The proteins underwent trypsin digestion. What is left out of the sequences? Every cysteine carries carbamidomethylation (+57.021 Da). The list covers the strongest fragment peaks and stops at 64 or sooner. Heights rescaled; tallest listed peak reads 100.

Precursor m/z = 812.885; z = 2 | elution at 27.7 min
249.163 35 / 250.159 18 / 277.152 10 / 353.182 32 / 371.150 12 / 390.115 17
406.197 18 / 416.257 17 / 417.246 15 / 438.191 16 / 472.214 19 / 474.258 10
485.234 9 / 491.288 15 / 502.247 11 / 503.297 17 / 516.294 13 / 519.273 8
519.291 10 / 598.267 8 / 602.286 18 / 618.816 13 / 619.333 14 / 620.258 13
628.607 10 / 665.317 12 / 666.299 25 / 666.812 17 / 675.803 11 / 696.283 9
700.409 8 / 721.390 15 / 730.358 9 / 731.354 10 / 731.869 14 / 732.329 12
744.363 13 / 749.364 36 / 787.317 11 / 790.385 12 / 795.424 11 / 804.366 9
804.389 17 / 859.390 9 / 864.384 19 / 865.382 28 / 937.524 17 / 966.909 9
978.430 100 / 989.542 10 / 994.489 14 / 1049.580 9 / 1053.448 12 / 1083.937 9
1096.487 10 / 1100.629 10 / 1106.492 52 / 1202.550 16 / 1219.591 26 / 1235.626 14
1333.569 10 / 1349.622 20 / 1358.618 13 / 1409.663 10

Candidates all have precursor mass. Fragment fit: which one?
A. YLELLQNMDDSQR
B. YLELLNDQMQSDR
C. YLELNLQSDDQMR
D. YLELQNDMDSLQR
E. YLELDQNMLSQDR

Answer: D

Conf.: very high
Assignments: [(249.163, "a2"), (277.152, "b2"), (406.197, "b3"), (416.257, "y3"), (485.234, "int ELQN"), (491.288, "a4"), (503.297, "y4"), (519.273, "b4"), (666.299, "y11-NH3²⁺"), (731.354, "y12²⁺"), (732.329, "y6-NH3"), (744.363, "b6-NH3"), (749.364, "y6"), (804.366, "parent-NH3²⁺"), (859.390, "b7-NH3"), (864.384, "y7"), (978.430, "y8"), (1106.492, "y9"), (1202.550, "y10-NH3"), (1219.591, "y10")]